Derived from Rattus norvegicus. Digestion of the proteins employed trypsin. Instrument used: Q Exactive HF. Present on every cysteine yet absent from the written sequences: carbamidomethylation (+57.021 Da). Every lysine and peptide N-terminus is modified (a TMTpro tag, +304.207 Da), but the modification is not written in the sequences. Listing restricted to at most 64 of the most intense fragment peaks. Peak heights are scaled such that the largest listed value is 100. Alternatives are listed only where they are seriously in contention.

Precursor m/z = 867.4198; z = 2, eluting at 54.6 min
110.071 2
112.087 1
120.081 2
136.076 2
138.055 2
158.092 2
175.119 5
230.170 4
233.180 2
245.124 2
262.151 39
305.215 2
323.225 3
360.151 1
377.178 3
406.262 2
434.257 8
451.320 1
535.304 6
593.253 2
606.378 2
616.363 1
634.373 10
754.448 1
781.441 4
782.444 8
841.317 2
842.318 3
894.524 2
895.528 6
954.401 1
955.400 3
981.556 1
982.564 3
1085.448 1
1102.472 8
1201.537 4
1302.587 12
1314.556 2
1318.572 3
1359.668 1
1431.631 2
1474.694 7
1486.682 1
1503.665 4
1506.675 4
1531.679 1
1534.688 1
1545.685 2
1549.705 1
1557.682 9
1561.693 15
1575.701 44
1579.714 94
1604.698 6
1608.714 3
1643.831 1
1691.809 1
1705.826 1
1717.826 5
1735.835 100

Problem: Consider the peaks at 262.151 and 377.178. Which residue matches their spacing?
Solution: The spacing comes out at 115.027. That corresponds to aspartate (D), residue mass 115.027.

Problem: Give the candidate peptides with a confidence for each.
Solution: ETVFLSCSEDSR
Estimated probability: 0.99

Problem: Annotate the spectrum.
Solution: immonium R-NH3 = 112.09 | immonium F = 120.08 | y1-NH3 = 158.09 | y1 = 175.12 | y2-NH3 = 245.12 | y2 = 262.15 | whole tag = 305.22 | y3-NH3 = 360.15 | y3 = 377.18 | a1 = 406.26 | b1 = 434.26 | b2 = 535.30 | y5 = 593.25 | a3 = 606.38 | b3-H2O = 616.36 | b3 = 634.37 | b4 = 781.44 | b5 = 894.52 | b6 = 981.56

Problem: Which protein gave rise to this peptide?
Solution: Methylosome protein WDR77 (Wdr77, Q4QR85), residues 180 to 191.

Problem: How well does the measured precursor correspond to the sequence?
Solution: Theoretical m/z 867.4204; mass error -0.7 ppm.

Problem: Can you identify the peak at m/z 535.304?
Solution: m/z 535.304: b2, the first 2 residues (ET), charge 1+.

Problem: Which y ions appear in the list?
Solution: y1, y2, y3 and y5.